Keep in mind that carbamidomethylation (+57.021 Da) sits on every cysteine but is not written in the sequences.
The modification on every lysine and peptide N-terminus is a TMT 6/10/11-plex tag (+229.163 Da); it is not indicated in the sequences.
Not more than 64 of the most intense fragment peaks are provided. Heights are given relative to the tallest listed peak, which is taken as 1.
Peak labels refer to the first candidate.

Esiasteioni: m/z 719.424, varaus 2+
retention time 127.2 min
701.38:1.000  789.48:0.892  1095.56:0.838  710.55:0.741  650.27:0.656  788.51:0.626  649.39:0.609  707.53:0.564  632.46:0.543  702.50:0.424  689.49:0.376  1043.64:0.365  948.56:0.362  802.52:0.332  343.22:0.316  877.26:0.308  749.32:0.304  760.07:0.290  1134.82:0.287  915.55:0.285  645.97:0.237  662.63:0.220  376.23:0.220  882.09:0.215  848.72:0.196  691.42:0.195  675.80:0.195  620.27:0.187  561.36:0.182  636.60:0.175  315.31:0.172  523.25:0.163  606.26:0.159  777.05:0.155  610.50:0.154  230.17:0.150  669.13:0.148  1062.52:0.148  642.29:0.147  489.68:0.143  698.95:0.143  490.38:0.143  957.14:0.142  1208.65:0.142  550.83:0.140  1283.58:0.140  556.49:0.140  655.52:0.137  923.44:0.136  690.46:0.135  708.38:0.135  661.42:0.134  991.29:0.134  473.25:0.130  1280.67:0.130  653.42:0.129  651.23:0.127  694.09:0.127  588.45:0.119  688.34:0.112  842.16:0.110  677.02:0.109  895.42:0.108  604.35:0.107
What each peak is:
- a1, 315.31
- b1, 343.22
- b2, 490.38
- y4, 523.25
- b3, 561.36
- a4, 661.42
- b4, 689.49
- b4+i, 690.46
- prec-H2O^2, 710.55
- y6, 749.32
- b5, 802.52
- y7, 877.26
- b6, 915.55
- y8, 948.56
- b7, 1043.64
- y9, 1095.56
Proposed sequence: LFAQLLQGYR (0.99)
Formula: C65[13C]4H109N16[15N]O16 | Monoisotopic mass: 1436.8343 Da | Share of listed intensity explained: 31% | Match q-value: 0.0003 | Protein match: Myotubularin-related protein 5 (SBF1, O95248) | Position in protein: 375-384 | Precursor neutral mass: 1436.833 Da | Residues whose order the peaks leave open: G8-R10

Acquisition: The sample is from Homo sapiens. Sample conditions: fraction: 18. Proteins were cut into peptides with trypsin. Spectra were acquired by CID fragmentation; the instrument was Orbitrap Fusion Lumos. Low-resolution MS/MS; allow 0.5 m/z on fragment masses.